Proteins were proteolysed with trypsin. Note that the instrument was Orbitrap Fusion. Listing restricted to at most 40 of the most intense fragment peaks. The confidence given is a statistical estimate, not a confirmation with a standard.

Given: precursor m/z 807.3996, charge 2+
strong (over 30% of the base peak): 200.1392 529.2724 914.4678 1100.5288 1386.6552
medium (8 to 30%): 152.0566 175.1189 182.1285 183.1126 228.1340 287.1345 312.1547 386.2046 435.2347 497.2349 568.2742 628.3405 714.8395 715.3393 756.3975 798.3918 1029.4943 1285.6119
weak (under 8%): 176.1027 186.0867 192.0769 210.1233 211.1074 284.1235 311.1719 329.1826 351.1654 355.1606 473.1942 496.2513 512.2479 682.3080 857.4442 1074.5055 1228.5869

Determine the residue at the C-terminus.
Arginine (R)

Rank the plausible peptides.
QVTGQADGTQVPGAER
Estimated probability: 0.99

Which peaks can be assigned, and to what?
175.1189 y1, 186.0867 GQ internal, 200.1392 a2, 210.1233 b2-H2O, 211.1074 b2-NH3, 228.1340 b2, 287.1345 y2-NH3, 311.1719 b3-H2O, 312.1547 b3-NH3, 329.1826 b3, 355.1606 PGAE internal, 386.2046 b4, 496.2513 b5-H2O, 497.2349 b5-NH3, 512.2479 y5-NH3, 529.2724 y5, 568.2742 b6-NH3, 628.3405 y6, 682.3080 b7-H2O, 756.3975 y7, 798.3918 prec-H2O(2+), 857.4442 y8, 914.4678 y9, 1029.4943 y10, 1100.5288 y11, 1228.5869 y12, 1285.6119 y13, 1386.6552 y14